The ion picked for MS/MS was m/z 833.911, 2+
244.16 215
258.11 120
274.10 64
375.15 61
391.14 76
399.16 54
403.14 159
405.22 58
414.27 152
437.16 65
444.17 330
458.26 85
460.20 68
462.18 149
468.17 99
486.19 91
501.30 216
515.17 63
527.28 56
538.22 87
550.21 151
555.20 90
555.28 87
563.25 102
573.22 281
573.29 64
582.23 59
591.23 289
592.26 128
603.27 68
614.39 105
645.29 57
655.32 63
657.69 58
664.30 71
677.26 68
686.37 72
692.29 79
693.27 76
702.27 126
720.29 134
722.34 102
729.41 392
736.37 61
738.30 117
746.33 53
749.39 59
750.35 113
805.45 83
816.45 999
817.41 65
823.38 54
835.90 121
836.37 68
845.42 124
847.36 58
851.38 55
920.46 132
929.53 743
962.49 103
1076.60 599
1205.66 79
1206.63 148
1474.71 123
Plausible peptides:
1. STSDAEFLSDISGIPK	99%
Molecular formula: C72H115N17O28 | Theoretical neutral mass: 1665.8097 Da | Intensity explained: 60% | Cleavages seen: 10 of 15 | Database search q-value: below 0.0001 | Protein match: Small ribosomal subunit protein uS5m (mrp5, Q10234) | Protein positions: 204-219 | Order taken from the database: S1-D4, G13-I14, P15-K16
Fragment ions:
  244.16 y_2
  258.11 b_3-H2O
  375.15 int(TSDA)
  391.14 b_4
  403.14 int(SDAE)
  414.27 y_4
  444.17 b_5-H2O
  462.18 b_5
  501.30 y_5
  573.22 b_6-H2O
  591.23 b_6
  614.39 y_6
  720.29 b_7-H2O
  729.41 y_7
  738.30 b_7
  816.45 y_8
  823.38 a_8
  851.38 b_8
  929.53 y_9
  1076.60 y_10
  1205.66 y_11

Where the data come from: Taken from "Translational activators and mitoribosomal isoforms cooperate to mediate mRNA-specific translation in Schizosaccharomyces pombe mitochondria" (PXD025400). The sample material stems from Schizosaccharomyces pombe 927. The sample: material: mitochondria; extract: anti-cMyc immunoprecipitate. The protein sample was treated with trypsin for digestion. The spectra were recorded on timsTOF Pro.